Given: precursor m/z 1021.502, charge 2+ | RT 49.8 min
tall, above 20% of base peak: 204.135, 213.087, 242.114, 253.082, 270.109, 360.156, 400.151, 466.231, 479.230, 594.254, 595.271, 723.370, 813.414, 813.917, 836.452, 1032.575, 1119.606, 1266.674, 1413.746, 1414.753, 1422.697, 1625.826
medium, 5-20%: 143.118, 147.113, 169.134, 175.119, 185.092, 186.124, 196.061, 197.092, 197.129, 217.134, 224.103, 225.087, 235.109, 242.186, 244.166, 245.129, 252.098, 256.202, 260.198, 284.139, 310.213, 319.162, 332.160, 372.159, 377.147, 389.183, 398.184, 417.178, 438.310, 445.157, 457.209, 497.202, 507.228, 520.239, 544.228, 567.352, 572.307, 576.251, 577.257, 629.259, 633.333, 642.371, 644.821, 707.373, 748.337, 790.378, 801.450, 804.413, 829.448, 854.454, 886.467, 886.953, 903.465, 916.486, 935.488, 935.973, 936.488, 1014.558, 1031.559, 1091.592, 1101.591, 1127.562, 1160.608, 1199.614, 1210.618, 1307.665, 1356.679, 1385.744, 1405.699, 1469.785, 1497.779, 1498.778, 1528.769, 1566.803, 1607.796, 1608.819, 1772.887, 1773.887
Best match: [Carbamidomethyl]-DPFPDFFSPVLKEFDGK
Match probability: 0.65
Could also be: D[Carbamidomethyl]PFPDFFSPVLKEFDGK (confidence 0.05)
Localization is not certain.
Precursor neutral mass: 2040.989 Da
Identified fragments, taking the likeliest candidate:
y1 147.113
int(PV-CO) 169.134
int(SP) 185.092
y2-H2O 186.124
int(PV) 197.129
y2 204.135
int(PD) 213.087
int(PF-CO) 217.134
int(FS) 235.109
a2 242.114
int(LK) 242.186
int(PF) 245.129
b2-H2O 252.098
b2 270.109
int(PVL) 310.213
y3 319.162
int(FSP) 332.160
int(FPD) 360.156
a3 389.183
b3 417.178
int(PVLK) 438.310
int(PFPD) 457.209
y4 466.231
int(FFSP) 479.230
int(DFFS) 497.202
int(FPDF) 507.228
int(KEFD) 520.239
int(PVLKE) 567.352
y5-H2O 577.257
int(PDFFS) 594.254
y5 595.271
b5 629.259
y12^2+ 707.373
y6 723.370
y14-H2O^2+ 804.413
y14^2+ 813.414
y14^2+ M+1 813.917
y7 836.452
y15^2+ 886.953
y9-H2O 1014.558
y9 1032.575
y10-H2O 1101.591
y10 1119.606
y11 1266.674
y12 1413.746
y12 M+1 1414.753
y13 1528.769
y14 1625.826
y15 1772.887
y15 M+1 1773.887

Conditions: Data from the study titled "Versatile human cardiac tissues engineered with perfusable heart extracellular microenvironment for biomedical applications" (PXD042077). In terms of species, the sample is from Sus scrofa domesticus. Recorded for this sample: material: decellularized heart extracellular matrix hydrogel. Cleavage enzyme: trypsin. Instrument = Q Exactive HF; fragmentation = HCD.